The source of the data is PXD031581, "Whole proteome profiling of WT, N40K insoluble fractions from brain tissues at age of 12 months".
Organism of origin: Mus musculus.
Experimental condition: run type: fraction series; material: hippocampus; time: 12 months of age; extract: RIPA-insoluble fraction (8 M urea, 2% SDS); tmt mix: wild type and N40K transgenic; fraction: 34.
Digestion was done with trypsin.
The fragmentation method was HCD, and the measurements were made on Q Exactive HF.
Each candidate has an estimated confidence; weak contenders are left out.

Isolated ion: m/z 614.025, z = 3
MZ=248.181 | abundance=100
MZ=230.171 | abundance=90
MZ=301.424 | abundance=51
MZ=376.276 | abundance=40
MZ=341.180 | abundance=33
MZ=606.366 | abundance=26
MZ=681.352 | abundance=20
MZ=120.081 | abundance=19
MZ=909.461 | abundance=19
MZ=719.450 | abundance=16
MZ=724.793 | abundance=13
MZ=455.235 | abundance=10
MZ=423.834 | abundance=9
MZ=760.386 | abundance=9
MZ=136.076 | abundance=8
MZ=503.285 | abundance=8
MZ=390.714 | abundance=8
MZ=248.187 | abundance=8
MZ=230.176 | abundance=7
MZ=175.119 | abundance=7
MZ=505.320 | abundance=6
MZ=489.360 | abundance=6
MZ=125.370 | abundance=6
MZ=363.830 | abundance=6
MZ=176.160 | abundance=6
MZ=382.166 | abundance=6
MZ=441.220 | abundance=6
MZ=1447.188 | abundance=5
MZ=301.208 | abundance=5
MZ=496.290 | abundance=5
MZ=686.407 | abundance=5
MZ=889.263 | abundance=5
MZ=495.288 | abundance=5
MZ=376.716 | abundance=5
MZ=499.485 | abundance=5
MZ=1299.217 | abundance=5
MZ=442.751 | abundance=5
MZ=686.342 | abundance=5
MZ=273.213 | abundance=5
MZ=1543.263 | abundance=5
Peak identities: 376.276 is y1, 505.320 is y2, 606.366 is y3, 719.450 is y4, 495.288 is b2, 681.352 is b4, 341.180 is b4++, 390.714 is b5++, 909.461 is b6, 455.235 is b6++, 230.171 is tag ion
Candidate: [TMT6plex]-QHADVEVILTEK[TMT6plex]
Reliability: 0.99
Elemental formula: C76[13C]8H140N18[15N]2O25 | Calculated monoisotopic mass: 1839.0508 Da | Backbone bonds with an ion: 8 of 11 | Protein's organism: Mus musculus | Residues whose order the peaks leave open: Q1-H2, A3-D4, V7-I8